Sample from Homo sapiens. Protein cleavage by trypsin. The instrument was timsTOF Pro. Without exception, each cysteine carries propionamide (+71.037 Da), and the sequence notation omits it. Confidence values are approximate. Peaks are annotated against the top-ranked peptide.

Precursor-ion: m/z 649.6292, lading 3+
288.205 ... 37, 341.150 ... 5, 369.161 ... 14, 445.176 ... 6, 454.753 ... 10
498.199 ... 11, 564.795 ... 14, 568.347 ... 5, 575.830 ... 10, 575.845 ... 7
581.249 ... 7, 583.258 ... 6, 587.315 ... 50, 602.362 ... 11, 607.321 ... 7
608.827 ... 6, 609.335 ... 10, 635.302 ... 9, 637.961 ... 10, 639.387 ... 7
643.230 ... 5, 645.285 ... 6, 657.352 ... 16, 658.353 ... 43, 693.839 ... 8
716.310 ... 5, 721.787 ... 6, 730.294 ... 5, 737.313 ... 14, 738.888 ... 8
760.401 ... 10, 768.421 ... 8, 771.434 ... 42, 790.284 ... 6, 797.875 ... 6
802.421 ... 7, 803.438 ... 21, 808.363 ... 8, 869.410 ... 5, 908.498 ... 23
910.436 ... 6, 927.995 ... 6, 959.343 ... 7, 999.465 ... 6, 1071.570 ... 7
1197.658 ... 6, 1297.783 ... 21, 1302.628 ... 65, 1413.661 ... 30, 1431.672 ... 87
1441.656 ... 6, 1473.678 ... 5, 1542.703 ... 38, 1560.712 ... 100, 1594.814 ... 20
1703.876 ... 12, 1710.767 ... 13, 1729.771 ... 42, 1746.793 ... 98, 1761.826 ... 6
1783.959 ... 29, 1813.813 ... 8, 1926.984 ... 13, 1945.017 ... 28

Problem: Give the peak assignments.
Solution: y2 +LR = 288.21; y5 +PSD = 587.32; y6 +A = 658.35; y7 +L = 771.43; y8 +H = 908.50; y8++ = 454.75; y9 +Y = 1071.57; y10++ +G = 564.80; y11 +C = 1302.63; y12 +E = 1431.67; y13 +E = 1560.71; y14 +W = 1746.79; y12-H2O = 1413.66; y13-H2O = 1542.70; y14-NH3 = 1729.77; b3-H2O = 369.16; b4-H2O = 498.20; WEE internal = 445.18

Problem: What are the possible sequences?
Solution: EAWEECGYHLAPSDLR
Confidence in the match: very strong, 99%

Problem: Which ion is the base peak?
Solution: m/z 1560.712 is due to y13, that is, the last 13 residues (EECGYHLAPSDLR), charge 1+.

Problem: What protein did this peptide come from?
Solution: Uridine diphosphate glucose pyrophosphatase NUDT14 (NUDT14, O95848), residues 122 to 137.

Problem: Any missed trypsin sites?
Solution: There are none.